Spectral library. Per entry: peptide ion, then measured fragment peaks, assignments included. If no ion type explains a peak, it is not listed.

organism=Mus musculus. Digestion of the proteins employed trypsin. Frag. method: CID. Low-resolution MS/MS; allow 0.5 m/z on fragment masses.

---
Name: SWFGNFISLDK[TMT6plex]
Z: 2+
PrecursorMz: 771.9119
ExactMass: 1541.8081
mzs: [376.2,491.2,604.2,635.3,691.4,722.0,739.2,762.9,804.2,835.1,852.1,951.6,1034.2,1122.4,1167.2]
intensities: [0.20,0.41,0.20,0.48,1.00,0.17,0.17,0.61,0.45,0.34,0.20,0.14,0.10,0.14,0.12]
label: ["y1","y2","y3","y9++","y4","b6-NH3","b6","prec-H2O++","y5","b7-NH3","b7","y6","b9-H2O","y8","b10"]
Estimated confidence: high, 99%

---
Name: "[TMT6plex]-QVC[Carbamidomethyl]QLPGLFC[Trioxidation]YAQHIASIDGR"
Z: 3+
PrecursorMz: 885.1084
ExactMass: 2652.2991
mzs: [347.1,534.5,547.2,615.7,618.2,619.2,691.6,745.1,849.9,858.2,859.2,898.6,954.9,1054.3]
intensities: [0.03,0.18,0.12,0.06,0.07,0.03,0.11,0.05,0.05,0.61,0.26,1.00,0.06,0.11]
label: ["y3","y10++","y5","y11++","y6","y6 isotope","y12++","b4","y15++","b5","b5 isotope","y16++","y17++","b16++"]
Estimated confidence: fairly high, 85%